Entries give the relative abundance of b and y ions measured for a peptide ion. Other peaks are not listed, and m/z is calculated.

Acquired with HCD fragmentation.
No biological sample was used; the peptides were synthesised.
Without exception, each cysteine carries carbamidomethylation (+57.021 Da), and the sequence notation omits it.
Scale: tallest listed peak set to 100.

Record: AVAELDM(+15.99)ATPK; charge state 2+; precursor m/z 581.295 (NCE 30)
147.113 3 y1
171.113 72 b2
242.150 22 b3
244.166 37 y2
339.660 1 y6++
345.213 11 y3
371.193 9 b4
396.202 8 y7++
416.250 3 y4
460.723 1 y8++
484.277 1 b5
496.242 5 y9++
545.776 1 y10++
563.286 10 y5
599.304 1 b6
678.313 35 y6
746.339 1 b7
791.397 53 y7
817.376 1 b8
918.424 2 b9
920.439 36 y8
991.477 100 y9
1090.545 1 y10

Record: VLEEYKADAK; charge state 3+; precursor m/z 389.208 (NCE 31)
147.113 40 y1
213.160 10 b2
218.150 100 y2
333.177 7 y3
348.190 16 y6++
404.214 39 y4
477.232 26 y8++
532.309 23 y5
533.774 46 y9++
695.372 29 y6
824.415 41 y7
953.457 14 y8

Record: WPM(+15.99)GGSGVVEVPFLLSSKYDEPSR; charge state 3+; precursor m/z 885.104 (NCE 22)
284.139 33 b2
359.204 67 y3
431.175 21 b3
488.246 100 y4
534.751 25 y9++
591.293 15 y10++
603.273 15 y5
766.337 55 y6
769.896 90 y13++
788.340 22 b8
819.430 33 y14++
883.952 39 y15++
887.408 15 b9
894.432 17 y7
933.486 50 y16++
981.464 23 y8
1011.531 25 y18++
1016.451 38 b10
1083.557 41 y20++
1112.068 37 y21++
1115.519 40 b11
1181.580 28 y10
1538.785 29 y13

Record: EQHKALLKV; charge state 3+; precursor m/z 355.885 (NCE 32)
118.086 98 y1
246.181 100 y2
258.108 5 b2
336.244 3 y6++
359.265 26 y3
395.167 16 b3
404.774 7 y7++
472.349 10 y4
474.785 30 b8++
523.262 9 b4
543.386 11 y5
594.299 20 b5
671.481 6 y6
707.383 8 b6
820.468 5 b7

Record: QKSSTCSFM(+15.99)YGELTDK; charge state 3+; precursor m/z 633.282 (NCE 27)
147.113 23 y1
262.140 9 y2
344.193 3 b3
363.187 18 y3
413.203 7 y7++
463.705 6 b8++
476.271 9 y4
486.721 17 y8++
537.223 9 b9++
560.255 18 y9++
603.771 5 y10++
605.314 13 y5
662.336 69 y6
683.786 2 y11++
692.303 10 b6
734.310 2 y12++
779.335 11 b7
818.853 10 b14++
821.342 5 y14++
825.399 100 y7
885.390 3 y15++
926.404 7 b8
972.434 52 y8
1073.439 3 b9
1119.503 12 y9
1206.535 9 y10